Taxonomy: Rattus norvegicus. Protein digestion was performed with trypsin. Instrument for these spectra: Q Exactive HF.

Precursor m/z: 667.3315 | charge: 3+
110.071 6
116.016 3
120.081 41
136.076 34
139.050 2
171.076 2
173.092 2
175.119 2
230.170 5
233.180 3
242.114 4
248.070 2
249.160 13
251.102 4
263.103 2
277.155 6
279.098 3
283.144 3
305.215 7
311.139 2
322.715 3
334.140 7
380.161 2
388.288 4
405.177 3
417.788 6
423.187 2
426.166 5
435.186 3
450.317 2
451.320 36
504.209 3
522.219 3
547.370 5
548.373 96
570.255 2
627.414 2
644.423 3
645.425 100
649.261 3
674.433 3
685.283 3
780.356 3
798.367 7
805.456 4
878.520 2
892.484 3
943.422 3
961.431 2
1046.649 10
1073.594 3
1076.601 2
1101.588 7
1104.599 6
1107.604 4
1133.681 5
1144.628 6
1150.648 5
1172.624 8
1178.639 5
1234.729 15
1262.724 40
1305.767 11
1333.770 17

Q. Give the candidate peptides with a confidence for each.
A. IYSTAFDYFSC[Carbamidomethyl]PPK[TMTpro] - secure

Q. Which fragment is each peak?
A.
* 451.320 = y1
* 548.373 = y2
* 645.425 = y3
* 805.456 = y4
* 892.484 = y5
* 277.155 = b2
* 798.367 = b7
* 961.431 = b8
* 627.414 = y3-H2O
* 780.356 = b7-H2O
* 943.422 = b8-H2O
* 249.160 = a2
* 173.092 = TA internal
* 248.070 = SC[Carbamidomethyl] internal
* 251.102 = YS internal
* 263.103 = FD internal
* 279.098 = DY internal
* 283.144 = YF-CO internal
* 311.139 = YF internal
* 334.140 = AFD internal
* 423.187 = YSTA internal
* 426.166 = FDY internal
* 435.186 = TAFD internal
* 120.081 = imm(F)
* 136.076 = imm(Y)
* 305.215 = tag ion

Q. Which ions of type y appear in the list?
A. y1, y2, y3, y4 and y5.

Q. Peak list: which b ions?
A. b2, b7 and b8.

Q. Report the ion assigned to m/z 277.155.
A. m/z 277.155: b2, the first 2 residues (IY), charge 1+.